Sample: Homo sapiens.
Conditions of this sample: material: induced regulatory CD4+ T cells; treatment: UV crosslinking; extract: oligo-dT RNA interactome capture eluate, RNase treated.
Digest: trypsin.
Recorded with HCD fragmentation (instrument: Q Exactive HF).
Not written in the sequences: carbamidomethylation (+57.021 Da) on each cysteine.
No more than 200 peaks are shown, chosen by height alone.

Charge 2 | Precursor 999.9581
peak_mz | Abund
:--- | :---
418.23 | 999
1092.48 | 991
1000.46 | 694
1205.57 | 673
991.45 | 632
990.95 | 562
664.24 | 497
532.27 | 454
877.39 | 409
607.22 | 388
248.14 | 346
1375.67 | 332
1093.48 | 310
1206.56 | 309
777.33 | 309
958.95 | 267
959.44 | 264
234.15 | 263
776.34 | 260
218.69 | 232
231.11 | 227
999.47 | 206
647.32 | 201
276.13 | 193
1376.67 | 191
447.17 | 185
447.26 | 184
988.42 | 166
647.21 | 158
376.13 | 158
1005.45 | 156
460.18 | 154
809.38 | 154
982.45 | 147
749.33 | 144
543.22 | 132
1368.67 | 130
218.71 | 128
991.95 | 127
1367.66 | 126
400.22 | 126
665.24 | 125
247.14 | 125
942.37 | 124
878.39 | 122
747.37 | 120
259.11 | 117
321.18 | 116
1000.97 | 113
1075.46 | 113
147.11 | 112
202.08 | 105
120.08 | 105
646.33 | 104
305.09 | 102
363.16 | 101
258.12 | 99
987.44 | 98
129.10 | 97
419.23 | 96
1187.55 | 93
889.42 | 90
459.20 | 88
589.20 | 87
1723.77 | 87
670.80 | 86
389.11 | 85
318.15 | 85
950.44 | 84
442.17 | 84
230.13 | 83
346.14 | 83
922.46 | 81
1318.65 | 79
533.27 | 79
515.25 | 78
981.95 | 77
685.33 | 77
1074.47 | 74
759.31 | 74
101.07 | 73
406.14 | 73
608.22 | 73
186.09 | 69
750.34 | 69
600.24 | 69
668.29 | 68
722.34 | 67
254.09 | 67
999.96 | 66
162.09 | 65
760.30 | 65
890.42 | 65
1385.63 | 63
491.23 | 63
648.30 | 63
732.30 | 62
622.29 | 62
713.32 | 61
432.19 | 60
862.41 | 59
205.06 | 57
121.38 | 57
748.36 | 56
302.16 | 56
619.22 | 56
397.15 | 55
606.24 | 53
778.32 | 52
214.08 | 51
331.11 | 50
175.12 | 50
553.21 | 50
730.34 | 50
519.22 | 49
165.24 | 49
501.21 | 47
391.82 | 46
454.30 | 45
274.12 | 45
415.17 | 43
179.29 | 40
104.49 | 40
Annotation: 147.11 y1, 234.15 y2, 321.18 y3, 418.23 y4, 532.27 y5, 776.34 y7, 877.39 y8, 1005.45 y9, 1092.48 y10, 1205.57 y11, 1318.65 y12, 1375.67 y13, 1723.77 y16, 862.41 y16++, 276.13 b2, 363.16 b3, 129.10 y1-H2O, 400.22 y4-H2O, 515.25 y5-NH3, 759.31 y7-NH3, 987.44 y9-H2O, 988.42 y9-NH3, 1074.47 y10-H2O, 1075.46 y10-NH3, 1187.55 y11-H2O, 258.12 b2-H2O, 259.11 b2-NH3, 346.14 b3-NH3, 459.20 b4-H2O, 460.18 b4-NH3, 606.24 b5-H2O, 607.22 b5-NH3, 664.24 b6-NH3, 777.33 b7-NH3, 889.42 b8-H2O, 890.42 b8-NH3, 101.07 a1, 248.14 a2, 990.95 p-H2O++, 999.96 p++, 202.08 internal SN, 205.06 internal M(ox)G, 318.15 internal M(ox)GL, 432.19 internal NM(ox)GL, 120.08 imm F, 419.23 y4 isotope, 533.27 y5 isotope, 608.22 b5-NH3 isotope, 665.24 b6-NH3 isotope, 878.39 y8 isotope, 991.45 p-H2O++ isotope, 1093.48 y10 isotope, 1206.56 y11 isotope, 1376.67 y13 isotope
What it could be:
* QFSNM(ox)GLLSQTEDNPSSK (confidence 99%)
PTMs: oxidation on M5 | Calculated monoisotopic mass: 1997.9000 Da | Precursor mass error: +0.8 ppm | Protein match: Trinucleotide repeat-containing gene 6B protein (TNRC6B, Q9UPQ9) | Position in protein: 1065-1082 | Taxon: Homo sapiens | Precursor neutral mass: 1997.902 Da